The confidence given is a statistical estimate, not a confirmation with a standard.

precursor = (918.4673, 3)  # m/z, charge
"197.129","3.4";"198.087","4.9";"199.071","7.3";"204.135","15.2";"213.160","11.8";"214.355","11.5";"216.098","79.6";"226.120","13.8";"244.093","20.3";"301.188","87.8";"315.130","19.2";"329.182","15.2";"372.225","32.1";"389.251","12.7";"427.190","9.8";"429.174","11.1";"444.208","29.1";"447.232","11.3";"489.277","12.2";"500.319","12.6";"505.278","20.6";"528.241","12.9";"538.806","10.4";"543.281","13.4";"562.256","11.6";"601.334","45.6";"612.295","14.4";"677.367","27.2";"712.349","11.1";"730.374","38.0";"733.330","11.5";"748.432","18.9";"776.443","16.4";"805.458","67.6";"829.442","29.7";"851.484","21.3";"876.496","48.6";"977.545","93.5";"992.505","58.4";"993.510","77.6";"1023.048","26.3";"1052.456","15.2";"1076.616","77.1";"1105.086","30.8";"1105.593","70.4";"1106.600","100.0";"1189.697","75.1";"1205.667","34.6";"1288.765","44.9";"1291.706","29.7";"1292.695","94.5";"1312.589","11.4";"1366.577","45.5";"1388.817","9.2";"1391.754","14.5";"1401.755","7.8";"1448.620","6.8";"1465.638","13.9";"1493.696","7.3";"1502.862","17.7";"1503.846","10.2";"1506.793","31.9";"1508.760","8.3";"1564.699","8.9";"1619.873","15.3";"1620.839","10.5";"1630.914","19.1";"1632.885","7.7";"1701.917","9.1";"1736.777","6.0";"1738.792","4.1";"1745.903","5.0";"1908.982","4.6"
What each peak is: 204.135 -> y2 | 213.160 -> VI internal | 226.120 -> b3-H2O | 244.093 -> GAD internal | 301.188 -> y3 | 315.130 -> AGAD internal | 372.225 -> y4 | 427.190 -> b5-H2O | 489.277 -> y10++ | 500.319 -> y5 | 528.241 -> b6-H2O | 538.806 -> y11++ | 748.432 -> y7 | 805.458 -> y8 | 851.484 -> y18++ | 876.496 -> y9 | 977.545 -> y10 | 1023.048 -> y21++ | 1052.456 -> b10 | 1076.616 -> y11 | 1189.697 -> y12 | 1288.765 -> y13 | 1366.577 -> b14 | 1448.620 -> b15-NH3 | 1465.638 -> b15 | 1502.862 -> y15 | 1630.914 -> y17
Matches:
1. VSGSNTYDDLAGADVVIVTAGFTKAPGK [near certain]
Mods: none | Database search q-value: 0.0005 | Protein match: L-lactate dehydrogenase (PF3D7_1324900, Q76NM3) | Protein positions: 61-88
Likely interfering peptide: SQIDVSVIYVEPDTLR [z=2] - 216.098 -> b2 | 329.182 -> b3 | 389.251 -> y3 | 444.208 -> b4 | 543.281 -> b5 | 601.334 -> y5 | 730.374 -> y6 | 829.442 -> y7 | 992.505 -> y8 | 1105.593 -> y9

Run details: Biological source: Plasmodium falciparum 3D7. Recorded for this sample: strain: 3D7. Proteins were subjected to digestion with trypsin. MS/MS on Q Exactive HF-X, fragmentation by HCD.